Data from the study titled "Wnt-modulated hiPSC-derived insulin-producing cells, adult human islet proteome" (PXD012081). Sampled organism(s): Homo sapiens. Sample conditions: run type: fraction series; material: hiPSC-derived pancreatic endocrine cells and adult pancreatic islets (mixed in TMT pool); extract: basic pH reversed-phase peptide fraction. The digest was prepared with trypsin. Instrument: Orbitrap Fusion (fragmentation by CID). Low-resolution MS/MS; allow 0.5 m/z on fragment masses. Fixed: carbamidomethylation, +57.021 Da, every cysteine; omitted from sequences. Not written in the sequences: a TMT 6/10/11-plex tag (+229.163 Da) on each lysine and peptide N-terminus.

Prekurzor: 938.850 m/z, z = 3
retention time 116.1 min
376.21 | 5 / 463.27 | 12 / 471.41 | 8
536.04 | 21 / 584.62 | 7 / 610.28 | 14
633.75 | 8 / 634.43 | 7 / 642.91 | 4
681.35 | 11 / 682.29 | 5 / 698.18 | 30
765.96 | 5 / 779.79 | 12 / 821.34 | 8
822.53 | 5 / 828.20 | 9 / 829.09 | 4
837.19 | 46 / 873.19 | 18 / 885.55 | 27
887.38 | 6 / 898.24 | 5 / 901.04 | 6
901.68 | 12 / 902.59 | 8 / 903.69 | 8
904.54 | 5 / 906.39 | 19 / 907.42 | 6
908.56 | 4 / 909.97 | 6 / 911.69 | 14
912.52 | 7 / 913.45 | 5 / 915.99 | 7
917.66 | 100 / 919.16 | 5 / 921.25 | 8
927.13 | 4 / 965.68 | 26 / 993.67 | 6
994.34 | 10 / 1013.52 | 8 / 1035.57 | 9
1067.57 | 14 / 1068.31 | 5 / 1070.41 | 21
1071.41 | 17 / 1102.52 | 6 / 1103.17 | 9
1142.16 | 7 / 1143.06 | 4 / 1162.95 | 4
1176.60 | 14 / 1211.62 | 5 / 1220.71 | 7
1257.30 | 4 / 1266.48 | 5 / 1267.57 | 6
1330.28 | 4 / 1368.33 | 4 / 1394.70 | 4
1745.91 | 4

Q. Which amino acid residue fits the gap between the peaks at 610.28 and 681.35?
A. Taking the difference yields 71.07, in agreement with alanine (A), residue mass 71.04.

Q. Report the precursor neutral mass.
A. Neutral mass: 2813.528 Da; formula: (m/z − 1.00728) × 3.

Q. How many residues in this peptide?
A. 18 residues in total.

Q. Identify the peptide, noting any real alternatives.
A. KQLIEPVQYDEQGM[Oxidation]AFSK (confidence 0.99)

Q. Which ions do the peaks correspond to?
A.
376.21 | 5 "y(1)" / 463.27 | 12 "y(2)" / 471.41 | 8 "b(4)^2"
536.04 | 21 "b(5)^2" / 584.62 | 7 "?" / 610.28 | 14 "y(3)"
633.75 | 8 "b(7)^2" / 634.43 | 7 "?" / 642.91 | 4 "?"
681.35 | 11 "y(4)" / 682.29 | 5 "y(4) iso1" / 698.18 | 30 "b(8)^2"
765.96 | 5 "y(11)-H2O^2" / 779.79 | 12 "b(9)^2" / 821.34 | 8 "?"
822.53 | 5 "?" / 828.20 | 9 "y(5) or b(10)-H2O^2" / 829.09 | 4 "?"
837.19 | 46 "b(10)^2" / 873.19 | 18 "y(13)^2" / 885.55 | 27 "y(6)"
887.38 | 6 "?" / 898.24 | 5 "?" / 901.04 | 6 "?"
901.68 | 12 "b(11)^2" / 902.59 | 8 "?" / 903.69 | 8 "?"
904.54 | 5 "?" / 906.39 | 19 "?" / 907.42 | 6 "?"
908.56 | 4 "?" / 909.97 | 6 "?" / 911.69 | 14 "?"
912.52 | 7 "?" / 913.45 | 5 "?" / 915.99 | 7 "?"
917.66 | 100 "?" / 919.16 | 5 "?" / 921.25 | 8 "?"
927.13 | 4 "?" / 965.68 | 26 "b(12)^2" / 993.67 | 6 "?"
994.34 | 10 "b(13)^2 or y(15)^2" / 1013.52 | 8 "y(7)" / 1035.57 | 9 "?"
1067.57 | 14 "b(14)^2" / 1068.31 | 5 "?" / 1070.41 | 21 "b(5)"
1071.41 | 17 "b(5) iso1" / 1102.52 | 6 "?" / 1103.17 | 9 "b(15)^2"
1142.16 | 7 "?" / 1143.06 | 4 "?" / 1162.95 | 4 "?"
1176.60 | 14 "b(16)^2" / 1211.62 | 5 "?" / 1220.71 | 7 "?"
1257.30 | 4 "?" / 1266.48 | 5 "?" / 1267.57 | 6 "?"
1330.28 | 4 "?" / 1368.33 | 4 "?" / 1394.70 | 4 "b(8)"
1745.91 | 4 "?"

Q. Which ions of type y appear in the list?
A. y1, y2, y3, y4, y6, y7 and y13.

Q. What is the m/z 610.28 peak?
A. m/z 610.28 is identified as y(3), representing the last 3 residues (FSK), charge 1+.

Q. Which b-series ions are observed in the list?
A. b4, b5, b7, b8, b9, b10, b11, b12, b14, b15 and b16.

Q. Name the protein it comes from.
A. Small ribosomal subunit protein uS9m (MRPS9, P82933), residues 254 to 271.